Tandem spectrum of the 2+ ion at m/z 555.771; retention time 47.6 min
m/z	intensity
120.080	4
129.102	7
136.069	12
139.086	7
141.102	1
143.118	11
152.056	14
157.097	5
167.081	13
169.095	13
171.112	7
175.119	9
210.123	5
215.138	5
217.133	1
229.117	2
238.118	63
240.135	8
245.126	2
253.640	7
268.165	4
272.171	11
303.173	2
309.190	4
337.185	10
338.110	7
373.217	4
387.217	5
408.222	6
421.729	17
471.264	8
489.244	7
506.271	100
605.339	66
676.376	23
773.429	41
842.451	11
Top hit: AVS[+79.9663]PAVPFSR [almost certain]
Mods: phosphorylation on S3; Chemical formula: C47H76N13O16P; Monoisotopic mass: 1109.5271 Da; Backbone bonds with an ion: 6 of 9; Order taken from the database: A1-V2, P7-S9
Peaks accounted for:
120.080  imm. F
141.102  internal PA-CO
143.118  a2
169.095  internal PA
171.112  b2
175.119  y1
240.135  b3-H3PO4
245.126  y2-NH3
268.165  internal PAV
303.173  y5++
337.185  b4-H3PO4
338.110  b3
387.217  y7++
408.222  b5-H3PO4
421.729  y8-H3PO4++
471.264  y9-H3PO4++
489.244  y4-NH3
506.271  y4
605.339  y5
676.376  y6
773.429  y7
842.451  y8-H3PO4

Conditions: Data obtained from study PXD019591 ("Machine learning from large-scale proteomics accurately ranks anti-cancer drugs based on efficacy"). The sample analysed here came from Homo sapiens. Conditions of this sample: material: cancer cell line. enzyme=trypsin. Acquisition was done on Q Exactive Plus.